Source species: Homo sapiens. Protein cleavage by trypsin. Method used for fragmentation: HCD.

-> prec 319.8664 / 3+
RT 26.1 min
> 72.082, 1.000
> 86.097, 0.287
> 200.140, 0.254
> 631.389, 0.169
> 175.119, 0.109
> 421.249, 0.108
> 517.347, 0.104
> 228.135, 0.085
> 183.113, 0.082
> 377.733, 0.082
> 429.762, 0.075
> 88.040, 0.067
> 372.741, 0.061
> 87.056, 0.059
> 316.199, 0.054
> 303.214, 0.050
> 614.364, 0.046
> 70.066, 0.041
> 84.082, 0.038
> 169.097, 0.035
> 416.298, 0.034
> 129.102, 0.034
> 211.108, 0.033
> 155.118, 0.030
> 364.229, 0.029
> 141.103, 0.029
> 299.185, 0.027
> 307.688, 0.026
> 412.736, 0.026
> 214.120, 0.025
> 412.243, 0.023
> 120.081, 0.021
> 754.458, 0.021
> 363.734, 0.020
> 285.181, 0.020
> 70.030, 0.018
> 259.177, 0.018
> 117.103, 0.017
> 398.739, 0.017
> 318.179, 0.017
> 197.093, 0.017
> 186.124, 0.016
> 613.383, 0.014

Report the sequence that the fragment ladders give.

The uncharged mass of the precursor at m/z 319.8664 (3+) is 956.577 Da.

The y series goes from the C-terminus, and its starting value is water plus a proton (19.018):
y1 175.119: +156.101 = R
y2 303.214: +128.095 = K
y3 416.298: +113.084 = L/I
y4 517.347: +101.049 = T
y5 631.389: +114.042 = N
How far from the last y ion to MH+? 326.20 = an unassigned stretch

From these steps alone: [326.20 Da]NTLKR. L stands for leucine or isoleucine, which have the same mass.

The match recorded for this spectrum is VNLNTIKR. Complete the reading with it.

VNL weighs 326.195, for the gap of 326.20.
Total: 956.577 Da calculated, 956.577 Da from the precursor.

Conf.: almost certain
Peak annotations: y1 +R = 175.119 | y2 +K = 303.214 | y3 +I = 416.298 | y4 +T = 517.347 | y4^2 = 259.177 | y5 +N = 631.389 | y5^2 = 316.199 | y6^2 +L = 372.741 | y7^2 +N = 429.762 | b2 +VN = 214.120 | y3-17^2 = 200.140 | y5-18 = 613.383 | y5-17 = 614.364 | y5-17^2 = 307.688 | y6-18^2 = 363.734 | y6-17^2 = 364.229 | y7-17^2 = 421.249 | b2-17 = 197.093 | a2 = 186.124 | internal NL = 228.135 | imm(V) = 72.082 | imm(K-17) = 84.082 | imm(L/I) = 86.097 | imm(N) = 87.056